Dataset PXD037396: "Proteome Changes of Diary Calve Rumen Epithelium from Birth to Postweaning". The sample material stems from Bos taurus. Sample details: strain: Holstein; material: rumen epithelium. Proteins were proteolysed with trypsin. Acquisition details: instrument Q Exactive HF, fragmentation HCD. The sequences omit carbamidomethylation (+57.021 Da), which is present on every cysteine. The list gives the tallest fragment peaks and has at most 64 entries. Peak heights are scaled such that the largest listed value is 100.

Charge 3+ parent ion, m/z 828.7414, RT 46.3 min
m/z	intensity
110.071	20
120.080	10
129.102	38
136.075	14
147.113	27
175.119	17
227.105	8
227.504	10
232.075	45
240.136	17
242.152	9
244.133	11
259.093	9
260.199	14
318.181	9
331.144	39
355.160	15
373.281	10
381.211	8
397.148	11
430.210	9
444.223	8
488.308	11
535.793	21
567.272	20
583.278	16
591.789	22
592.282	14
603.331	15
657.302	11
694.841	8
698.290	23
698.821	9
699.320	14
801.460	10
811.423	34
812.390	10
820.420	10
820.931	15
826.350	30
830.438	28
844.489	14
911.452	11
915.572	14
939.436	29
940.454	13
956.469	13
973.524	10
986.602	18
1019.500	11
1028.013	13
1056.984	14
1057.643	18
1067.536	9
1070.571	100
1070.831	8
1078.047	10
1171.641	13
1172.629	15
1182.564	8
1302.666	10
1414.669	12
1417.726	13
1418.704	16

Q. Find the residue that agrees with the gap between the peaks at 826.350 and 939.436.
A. The spacing of 113.086 matches leucine or isoleucine (L/I), whose residue mass is 113.084.

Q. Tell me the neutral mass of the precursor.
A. Applying (m/z − 1.00728) × 3 yields 2483.202 Da.

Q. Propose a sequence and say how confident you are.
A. ACVVHGSDLKDMTPEQLDDILK
Match confidence: 0.99

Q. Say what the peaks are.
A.
110.07 → Imm-H
129.10 → y1-H2O
147.11 → y1
227.11 → internal-PE
232.08 → b2
242.15 → internal-QL
260.20 → y2
331.14 → b3
355.16 → internal-PEQ
373.28 → y3
397.15 → internal-HGSD
430.21 → b4
488.31 → y4
535.79 → y9(2+)
567.27 → b5
583.28 → b11-NH3(2+)
591.79 → b11(2+)
603.33 → y5
657.30 → b12(2+)
698.82 → b13-H2O(2+)
699.32 → b13-NH3(2+)
820.93 → y14-H2O(2+)
826.35 → b8
844.49 → y7
939.44 → b9
973.52 → y8
1019.50 → y18-NH3(2+)
1028.01 → y18(2+)
1067.54 → b10
1070.57 → y9
1171.64 → y10
1182.56 → b11
1302.67 → y11
1414.67 → b13

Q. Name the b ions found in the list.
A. b2, b3, b4, b5, b8, b9, b10, b11, b12 and b13.

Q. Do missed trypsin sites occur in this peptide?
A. The number of missed sites is 1: after K10.

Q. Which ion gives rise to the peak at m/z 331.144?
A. At m/z 331.144 the ion is b3, which denotes the first 3 residues (ACV), charge 1+.